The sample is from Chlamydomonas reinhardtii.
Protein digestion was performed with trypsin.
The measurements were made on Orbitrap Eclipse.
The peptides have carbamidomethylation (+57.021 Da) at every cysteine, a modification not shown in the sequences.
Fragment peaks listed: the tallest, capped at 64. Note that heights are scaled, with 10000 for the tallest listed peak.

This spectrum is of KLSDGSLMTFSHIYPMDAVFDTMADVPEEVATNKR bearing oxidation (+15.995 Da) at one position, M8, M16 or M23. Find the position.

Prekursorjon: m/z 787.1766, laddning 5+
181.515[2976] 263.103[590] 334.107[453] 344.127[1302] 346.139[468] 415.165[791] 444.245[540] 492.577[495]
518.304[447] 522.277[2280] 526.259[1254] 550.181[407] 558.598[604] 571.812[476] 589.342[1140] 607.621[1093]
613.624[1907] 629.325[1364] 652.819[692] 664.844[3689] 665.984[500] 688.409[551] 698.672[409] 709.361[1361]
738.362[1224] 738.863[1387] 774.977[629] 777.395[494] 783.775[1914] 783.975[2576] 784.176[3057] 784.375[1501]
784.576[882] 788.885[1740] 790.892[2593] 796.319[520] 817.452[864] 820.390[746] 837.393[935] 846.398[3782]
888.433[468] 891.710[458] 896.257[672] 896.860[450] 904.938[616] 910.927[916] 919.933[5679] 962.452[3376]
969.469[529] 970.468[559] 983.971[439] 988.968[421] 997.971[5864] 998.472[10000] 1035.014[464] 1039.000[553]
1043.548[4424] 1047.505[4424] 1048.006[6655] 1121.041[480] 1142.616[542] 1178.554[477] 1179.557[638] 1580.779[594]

site: M23 | peptide: KLSDGSLMTFSHIYPMDAVFDTM[+15.9949]ADVPEEVATNKR. The ions y16²⁺ at 919.933, b18²⁺ at 997.971 and b19²⁺ at 1047.505 fit M23 and not M16. Checked against y16²⁺ at 919.933, b18²⁺ at 997.971 and b19²⁺ at 1047.505: M23 fits, no fit for M8.

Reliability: 0.99
Fragment ions:
internal FD	263.103
internal M[+15.9949]AD	334.107
internal PMD	344.127
internal PMDA	415.165
b4	444.245
y13³⁺	492.577
y4	518.304
y9²⁺	522.277
y14³⁺	526.259
y10²⁺	571.812
y5	589.342
y16³⁺	613.624
y11²⁺	629.325
b12²⁺	652.819
y12²⁺	664.844
y6	688.409
b19³⁺	698.672
b13²⁺	709.361
y13²⁺	738.362
y13²⁺ iso1	738.863
prec-NH3⁵⁺	783.775
prec-NH3⁵⁺ iso1	783.975
prec-NH3⁵⁺ iso2	784.176
prec-NH3⁵⁺ iso3	784.375
y14²⁺	788.885
b14²⁺	790.892
y7	817.452
y15-H2O²⁺	837.393
y15²⁺	846.398
b16²⁺	904.938
y16-H2O²⁺	910.927
y16²⁺	919.933
b17²⁺	962.452
y17²⁺	969.469
b18-H2O²⁺	988.968
b18²⁺	997.971
b18²⁺ iso1	998.472
b19-NH3²⁺	1039.000
y9	1043.548
b19²⁺	1047.505
b19²⁺ iso1	1048.006
b20²⁺	1121.041
y10	1142.616
b21²⁺	1178.554
b14	1580.779